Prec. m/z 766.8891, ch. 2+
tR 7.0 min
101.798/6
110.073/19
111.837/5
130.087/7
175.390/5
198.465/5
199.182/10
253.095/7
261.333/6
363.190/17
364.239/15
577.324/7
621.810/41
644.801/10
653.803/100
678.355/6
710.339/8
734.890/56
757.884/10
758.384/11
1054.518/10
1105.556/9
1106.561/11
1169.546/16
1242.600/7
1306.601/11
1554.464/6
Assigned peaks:
110.073 imm H
130.087 y1-NH3
199.182 a2
253.095 HD internal
363.190 y3
364.239 b3
577.324 y5
621.810 y11-CH4SO++
644.801 y11-H2O++
653.803 y11++
710.339 y12++
734.890 precursor-CH4SO++
757.884 precursor-H2O++
758.384 precursor-NH3++
1054.518 y9
1169.546 y10
1242.600 y11-CH4SO
1306.601 y11
Proposed sequence: LIHDSM[Oxidation]DKTISEK (near certain)
PTMs: oxidation on M6
Calculated monoisotopic mass: 1531.7552 Da
Error: +5.5 ppm
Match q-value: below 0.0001
Protein match: isocitrate dehydrogenase (NADP(+)) (C3Y92_12950, A0A4P6HM41)
Observed mass: 1531.764 Da
Stretches of unproven order: S5-K8, T9-I10, S11-K13

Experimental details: Recorded for this sample: material: cells; genotype: wild type; treatment: electron donor: ethanol; dose: 20 mM; medium: sulfate basal medium with cobalt and vitamin B12; time: mid-exponential phase. For digestion, trypsin was used. Fragmentation was carried out by HCD, with Orbitrap Exploris 480 as the instrument.